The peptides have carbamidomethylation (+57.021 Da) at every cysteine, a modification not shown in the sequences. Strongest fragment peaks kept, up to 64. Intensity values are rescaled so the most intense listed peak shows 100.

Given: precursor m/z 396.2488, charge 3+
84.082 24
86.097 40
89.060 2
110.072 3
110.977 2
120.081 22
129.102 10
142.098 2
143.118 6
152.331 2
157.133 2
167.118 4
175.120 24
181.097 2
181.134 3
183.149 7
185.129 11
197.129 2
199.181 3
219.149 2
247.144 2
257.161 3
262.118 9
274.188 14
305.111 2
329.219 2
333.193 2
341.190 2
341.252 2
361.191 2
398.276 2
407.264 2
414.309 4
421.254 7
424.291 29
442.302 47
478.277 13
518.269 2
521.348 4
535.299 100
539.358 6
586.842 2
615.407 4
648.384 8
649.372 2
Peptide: KVITPLGGFVR (prob. 0.99)
Theoretical neutral mass: 1185.7234 Da
Cleavages seen: 8 of 10
Source protein: Large ribosomal subunit protein uL3 (BJF96_g443, A0A2J8CI74)
Residues: 304-314
Organism: Verticillium dahliae
Stretches of unproven order: K1-I3
Peak assignments:
| m/z | ion |
|---|---|
| 535.299 | y5 |
| 442.302 | b4 |
| 86.097 | imm. L/I |
| 424.291 | b4-18 |
| 175.120 | y1 |
| 84.082 | imm. K-17 |
| 120.081 | imm. F |
| 274.188 | y2 |
| 478.277 | y4 |
| 262.118 | int(GGF) |
| 648.384 | y6 |
| 421.254 | y3 |
| 539.358 | b5 |
| 521.348 | b5-18 |
| 414.309 | a4 |
| 257.161 | y2-17 |
| 341.252 | b3 |
| 219.149 | int(FV-28) |
| 518.269 | y5-17 |
| 247.144 | int(FV) |

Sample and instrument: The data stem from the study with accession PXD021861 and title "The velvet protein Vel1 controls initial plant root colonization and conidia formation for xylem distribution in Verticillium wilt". Origin (species): Verticillium dahliae JR2. The protease here was trypsin. Analysis was carried out on Q Exactive HF. These are deconvoluted peaks, so an ion of higher charge, the precursor included, can appear at its 1+ m/z.